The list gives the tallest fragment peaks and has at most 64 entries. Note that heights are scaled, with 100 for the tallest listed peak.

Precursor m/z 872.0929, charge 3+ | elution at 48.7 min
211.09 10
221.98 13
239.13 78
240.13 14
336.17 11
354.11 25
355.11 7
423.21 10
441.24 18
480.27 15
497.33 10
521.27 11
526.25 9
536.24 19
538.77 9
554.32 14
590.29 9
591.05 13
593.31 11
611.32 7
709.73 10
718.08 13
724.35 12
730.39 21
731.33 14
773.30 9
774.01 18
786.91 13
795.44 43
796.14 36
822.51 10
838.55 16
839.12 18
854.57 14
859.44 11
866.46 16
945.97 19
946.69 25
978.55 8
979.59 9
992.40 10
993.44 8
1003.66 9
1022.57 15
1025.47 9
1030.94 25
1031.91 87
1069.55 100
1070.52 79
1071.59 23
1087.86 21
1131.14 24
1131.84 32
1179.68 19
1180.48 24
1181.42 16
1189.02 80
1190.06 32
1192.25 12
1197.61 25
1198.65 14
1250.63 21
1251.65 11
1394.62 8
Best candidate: THDSIGLGEDGPTHQPIEHIASFR
Probability: 0.99
Mods: none | Matched intensity: 56% | Bond coverage: 15 of 23 | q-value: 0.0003 | Observed mass: 2613.257 Da | Termini: one end was not made by the enzyme | Order not fixed by the main ion series: G8-D10, G11-P12, T13-H14, P16-I17, A21-R24
Assigned peaks: 480.27 (y4) | 593.31 (y5) | 730.39 (y6) | 859.44 (y7) | 1069.55 (y9) | 1197.61 (y10) | 795.44 (y14^2) | 945.97 (y17^2) | 1030.94 (y19^2) | 1087.86 (y20^2) | 1131.14 (y21^2) | 1189.02 (y22^2) | 838.55 (y23^3) | 239.13 (b2) | 354.11 (b3) | 441.24 (b4) | 554.32 (b5) | 611.32 (b6) | 724.35 (b7) | 1025.47 (b10) | 590.29 (b12^2) | 773.30 (b15^2) | 336.17 (b3-H2O) | 423.21 (b4-H2O) | 536.24 (b5-H2O) | 211.09 (a2) | 866.46 (precursor-H2O^3) | 355.11 (b3 isotope) | 1070.52 (y9 isotope) | 1198.65 (y10 isotope)

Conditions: The biological material was derived from Arabidopsis thaliana. Sample conditions: genotype: DCS5 overexpression (YFP tag); treatment: immunoprecipitation bait DCS5 (YFP tag). Cleavage enzyme: trypsin. Tandem mass spectra were obtained on Orbitrap Fusion by means of HCD fragmentation. MS2 resolution: low (0.5 m/z tolerance).